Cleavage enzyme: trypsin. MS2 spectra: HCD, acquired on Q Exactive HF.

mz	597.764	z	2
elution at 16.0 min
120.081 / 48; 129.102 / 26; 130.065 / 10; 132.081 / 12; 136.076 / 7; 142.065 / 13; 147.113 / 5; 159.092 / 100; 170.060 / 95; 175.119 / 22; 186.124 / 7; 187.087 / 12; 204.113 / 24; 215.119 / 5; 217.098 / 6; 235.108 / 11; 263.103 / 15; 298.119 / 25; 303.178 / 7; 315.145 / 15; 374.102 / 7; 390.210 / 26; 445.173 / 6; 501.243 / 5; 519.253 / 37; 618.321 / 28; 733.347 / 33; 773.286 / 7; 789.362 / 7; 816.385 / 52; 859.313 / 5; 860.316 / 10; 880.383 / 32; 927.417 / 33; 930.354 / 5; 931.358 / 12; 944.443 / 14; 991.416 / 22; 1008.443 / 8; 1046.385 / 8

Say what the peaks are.
159.09 = imm. W, 175.12 = y1, 298.12 = b2-NH3, 303.18 = y3, 315.15 = b2, 390.21 = y4, 501.24 = y5-H2O, 519.25 = y5, 618.32 = y6, 733.35 = y7, 816.39 = y8-CH4SO, 880.38 = y8, 931.36 = b8-H2O, 944.44 = y9-CH4SO, 991.42 = y9-NH3, 1008.44 = y9

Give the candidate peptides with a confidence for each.
- WQM[+15.9949]DVESGAR, probability 99%

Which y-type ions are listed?
y1, y3, y4, y5, y6, y7, y8 and y9.